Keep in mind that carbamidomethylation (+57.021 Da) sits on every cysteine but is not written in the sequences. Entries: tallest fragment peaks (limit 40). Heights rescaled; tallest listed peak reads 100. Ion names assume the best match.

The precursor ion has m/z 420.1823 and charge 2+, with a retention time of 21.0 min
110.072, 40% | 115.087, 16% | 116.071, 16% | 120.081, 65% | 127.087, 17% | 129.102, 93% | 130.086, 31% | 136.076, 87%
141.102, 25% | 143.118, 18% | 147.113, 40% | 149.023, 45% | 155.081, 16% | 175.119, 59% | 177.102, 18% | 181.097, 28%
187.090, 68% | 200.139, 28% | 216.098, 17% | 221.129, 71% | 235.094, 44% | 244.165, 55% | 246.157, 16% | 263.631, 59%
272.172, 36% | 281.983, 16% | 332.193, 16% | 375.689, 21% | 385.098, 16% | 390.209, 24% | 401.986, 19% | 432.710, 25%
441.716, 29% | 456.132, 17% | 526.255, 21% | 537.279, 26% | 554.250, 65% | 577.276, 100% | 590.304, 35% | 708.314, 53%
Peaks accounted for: 147.113 (y1), 332.193 (y4), 577.276 (y7), 708.314 (y8), 129.102 (y1-H2O), 130.086 (y1-NH3), 200.139 (y2-H2O), 235.094 (a2)
Possible sequences:
- MMGGMGGAK: 99%
PTMs: none
Molecular formula: C32H58N10O10S3
Residues whose order the peaks leave open: G3-M5, G6-A8

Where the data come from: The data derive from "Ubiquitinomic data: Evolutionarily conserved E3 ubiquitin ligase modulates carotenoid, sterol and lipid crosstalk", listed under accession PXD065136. The sample comes from Phaffia rhodozyma. The sample: strain: CBS 6938; genotype: wild type; material: cells; time: 12 h culture; extract: K-ε-GG ubiquitin remnant peptide enrichment. The sample was digested using trypsin. How were the spectra acquired? On Q Exactive HF-X, using HCD.